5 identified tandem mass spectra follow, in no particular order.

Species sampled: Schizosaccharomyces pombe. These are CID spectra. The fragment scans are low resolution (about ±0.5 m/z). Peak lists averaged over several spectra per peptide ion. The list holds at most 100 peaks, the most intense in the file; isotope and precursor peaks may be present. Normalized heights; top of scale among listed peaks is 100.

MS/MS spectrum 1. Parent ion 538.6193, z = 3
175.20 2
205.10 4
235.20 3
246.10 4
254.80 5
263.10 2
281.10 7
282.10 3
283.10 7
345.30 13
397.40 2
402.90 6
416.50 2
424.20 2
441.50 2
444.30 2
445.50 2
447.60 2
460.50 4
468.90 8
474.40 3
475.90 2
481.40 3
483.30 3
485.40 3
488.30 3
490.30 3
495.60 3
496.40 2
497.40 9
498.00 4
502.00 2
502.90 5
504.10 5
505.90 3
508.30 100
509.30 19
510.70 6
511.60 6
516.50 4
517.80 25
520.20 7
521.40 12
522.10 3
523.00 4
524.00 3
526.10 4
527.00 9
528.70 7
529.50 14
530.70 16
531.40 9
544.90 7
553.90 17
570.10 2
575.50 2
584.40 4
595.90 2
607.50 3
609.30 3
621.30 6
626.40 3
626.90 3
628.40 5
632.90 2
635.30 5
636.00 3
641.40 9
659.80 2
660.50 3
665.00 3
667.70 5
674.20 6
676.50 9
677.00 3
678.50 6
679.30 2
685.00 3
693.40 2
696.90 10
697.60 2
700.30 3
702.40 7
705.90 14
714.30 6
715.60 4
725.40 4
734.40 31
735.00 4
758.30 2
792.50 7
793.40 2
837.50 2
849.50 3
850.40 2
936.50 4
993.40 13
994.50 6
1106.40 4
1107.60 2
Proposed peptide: VYLHGPPGDGIYVAR (high, 99%)
Identified fragments:
mz,ion
508.30,y4
509.30,y4 isotope
553.90,b11++
993.40,b10
345.30,y3
676.50,y13++
497.40,b10++
994.50,b10 isotope
621.30,y5
678.50,y6
936.50,b9
235.20,a2
263.10,b2
175.20,y1

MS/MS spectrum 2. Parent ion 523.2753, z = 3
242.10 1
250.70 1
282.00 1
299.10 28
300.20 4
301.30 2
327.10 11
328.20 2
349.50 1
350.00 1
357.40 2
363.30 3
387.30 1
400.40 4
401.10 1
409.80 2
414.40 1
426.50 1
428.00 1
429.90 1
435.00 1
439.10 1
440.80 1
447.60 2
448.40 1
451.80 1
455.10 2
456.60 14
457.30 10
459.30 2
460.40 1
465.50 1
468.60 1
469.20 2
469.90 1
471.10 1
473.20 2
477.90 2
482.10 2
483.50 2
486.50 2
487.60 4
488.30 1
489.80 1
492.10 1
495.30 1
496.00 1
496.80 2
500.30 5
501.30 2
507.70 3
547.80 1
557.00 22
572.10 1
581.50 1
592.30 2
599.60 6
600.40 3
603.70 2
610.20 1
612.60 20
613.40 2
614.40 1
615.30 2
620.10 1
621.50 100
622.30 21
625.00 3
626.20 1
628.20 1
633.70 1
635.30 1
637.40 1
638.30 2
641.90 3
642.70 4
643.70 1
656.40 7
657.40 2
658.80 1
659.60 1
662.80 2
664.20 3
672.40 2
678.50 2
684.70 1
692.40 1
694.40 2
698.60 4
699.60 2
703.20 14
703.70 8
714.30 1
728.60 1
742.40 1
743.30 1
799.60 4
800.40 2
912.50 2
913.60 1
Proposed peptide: YYESIITVVHSTR (high, 99%)
Identified fragments:
mz,ion
621.50,y11++
299.10,a2 or y8-H2O+++
557.00,y10++
612.60,y11-H2O++
703.20,y12++
456.60,y8++ or b3
327.10,b2
656.40,b5
599.60,y5
500.30,y4
400.40,y7++
799.60,y7
698.60,y6
363.30,y3
600.40,y5 isotope
603.70,b10++
501.30,y4 isotope
800.40,y7 isotope
657.40,b5 isotope

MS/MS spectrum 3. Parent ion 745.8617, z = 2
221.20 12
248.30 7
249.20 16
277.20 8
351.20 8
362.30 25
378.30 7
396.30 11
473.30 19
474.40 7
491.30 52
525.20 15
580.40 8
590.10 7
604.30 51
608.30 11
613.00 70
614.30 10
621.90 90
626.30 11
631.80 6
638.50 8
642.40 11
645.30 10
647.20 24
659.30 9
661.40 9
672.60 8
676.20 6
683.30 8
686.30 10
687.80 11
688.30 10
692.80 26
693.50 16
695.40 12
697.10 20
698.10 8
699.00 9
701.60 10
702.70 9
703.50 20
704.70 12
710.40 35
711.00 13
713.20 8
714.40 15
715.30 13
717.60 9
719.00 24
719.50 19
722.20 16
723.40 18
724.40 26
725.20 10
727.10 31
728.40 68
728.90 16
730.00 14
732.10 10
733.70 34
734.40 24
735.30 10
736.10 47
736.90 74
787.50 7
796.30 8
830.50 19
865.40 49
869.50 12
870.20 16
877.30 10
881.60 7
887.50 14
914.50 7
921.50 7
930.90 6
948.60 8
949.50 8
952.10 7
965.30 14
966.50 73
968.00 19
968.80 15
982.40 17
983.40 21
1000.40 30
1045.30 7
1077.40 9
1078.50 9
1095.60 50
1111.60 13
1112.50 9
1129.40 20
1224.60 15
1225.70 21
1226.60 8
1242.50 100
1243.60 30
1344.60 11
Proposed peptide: TFFETNFIENTK (high, 99%)
Identified fragments:
mz,ion
1242.50,y10
621.90,y10++
736.90,precursor-H2O++
966.50,y8
491.30,y4
604.30,y5
1095.60,y9
865.40,y7
1000.40,b8
362.30,y3
734.40,y6-NH3
983.40,b8-NH3
1129.40,b9
473.30,y4-H2O
723.40,b6-NH3
982.40,b8-H2O
249.20,b2
1224.60,y10-H2O
525.20,b4
887.50,b7
1111.60,b9-H2O
221.20,a2
695.40,y11++
626.30,b5
396.30,b3
1344.60,b11
608.30,b5-H2O
735.30,y6-NH3 isotope
248.30,y2
474.40,y4-H2O isotope
378.30,b3-H2O

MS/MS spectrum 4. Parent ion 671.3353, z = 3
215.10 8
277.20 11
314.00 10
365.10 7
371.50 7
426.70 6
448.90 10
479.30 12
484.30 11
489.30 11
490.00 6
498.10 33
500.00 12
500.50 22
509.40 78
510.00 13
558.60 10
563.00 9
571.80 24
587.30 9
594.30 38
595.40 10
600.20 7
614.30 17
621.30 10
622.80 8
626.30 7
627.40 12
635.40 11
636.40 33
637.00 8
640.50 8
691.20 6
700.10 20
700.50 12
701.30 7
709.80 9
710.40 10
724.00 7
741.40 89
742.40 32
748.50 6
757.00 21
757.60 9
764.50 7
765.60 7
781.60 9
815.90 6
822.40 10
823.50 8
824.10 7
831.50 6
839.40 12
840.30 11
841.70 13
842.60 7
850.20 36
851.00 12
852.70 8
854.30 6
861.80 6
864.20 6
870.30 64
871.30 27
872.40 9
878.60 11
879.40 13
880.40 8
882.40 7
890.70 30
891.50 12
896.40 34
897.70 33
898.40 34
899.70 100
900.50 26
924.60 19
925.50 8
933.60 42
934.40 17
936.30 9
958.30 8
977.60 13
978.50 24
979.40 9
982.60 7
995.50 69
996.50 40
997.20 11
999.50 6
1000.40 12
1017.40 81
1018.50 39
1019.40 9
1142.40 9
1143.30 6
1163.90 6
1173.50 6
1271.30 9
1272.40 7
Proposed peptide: TIVWNGPAGVFEFDNFAK (high, 99%)
Identified fragments:
mz,ion
899.70,y16++
741.40,y6
1017.40,y8
509.40,y8++
995.50,b10
870.30,y7
933.60,b17++
996.50,b10 isotope
1018.50,y8 isotope
594.30,y5
850.20,y15++
898.40,b16++
896.40,b9
498.10,b10++
636.40,b12++
742.40,y6 isotope
871.30,y7 isotope
571.80,b11++
757.00,y14++
700.10,y13++
924.60,b17-H2O++
614.30,b5
1000.40,y8-NH3
839.40,b8
627.40,b12-H2O++
479.30,y4
489.30,b10-H2O++
822.40,b8-NH3
595.40,y5 isotope
448.90,b9++
558.60,y9++
563.00,b11-H2O++
709.80,b13++
587.30,y10++
215.10,b2
622.80,y11++
365.10,y3
1173.50,y10
999.50,y8-H2O

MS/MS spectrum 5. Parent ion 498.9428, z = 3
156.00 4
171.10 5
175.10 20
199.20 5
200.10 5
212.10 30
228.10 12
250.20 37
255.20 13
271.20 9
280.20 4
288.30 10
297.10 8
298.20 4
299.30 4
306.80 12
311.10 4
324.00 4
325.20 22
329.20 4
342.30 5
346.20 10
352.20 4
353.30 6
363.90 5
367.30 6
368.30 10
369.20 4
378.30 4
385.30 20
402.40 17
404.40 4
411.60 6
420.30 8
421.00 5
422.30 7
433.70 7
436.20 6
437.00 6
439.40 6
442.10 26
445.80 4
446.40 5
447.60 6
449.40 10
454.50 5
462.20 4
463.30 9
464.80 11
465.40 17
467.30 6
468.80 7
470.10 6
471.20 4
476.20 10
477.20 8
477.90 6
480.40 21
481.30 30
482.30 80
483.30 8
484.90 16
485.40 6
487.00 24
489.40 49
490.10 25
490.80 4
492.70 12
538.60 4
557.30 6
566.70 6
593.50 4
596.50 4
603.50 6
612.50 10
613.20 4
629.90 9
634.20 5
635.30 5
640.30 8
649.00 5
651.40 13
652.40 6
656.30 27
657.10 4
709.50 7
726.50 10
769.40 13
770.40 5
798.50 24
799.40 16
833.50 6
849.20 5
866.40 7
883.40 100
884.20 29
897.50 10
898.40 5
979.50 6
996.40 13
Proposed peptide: VVM(+15.99)FYLNLPNIR (high, 99%)
Identified fragments:
mz,ion
883.40,b7
482.30,y4-NH3
250.20,y4++
481.30,y4-H2O
656.30,b5
442.10,b7++
175.10,y1
385.30,b6++ or y3-NH3
769.40,b6
996.40,b8
306.80,y5++
346.20,b3
612.50,y5
726.50,y6
288.30,y2
271.20,y2-NH3
483.30,y4-NH3 isotope
420.30,y7++
199.20,b2
770.40,b6 isotope
171.10,a2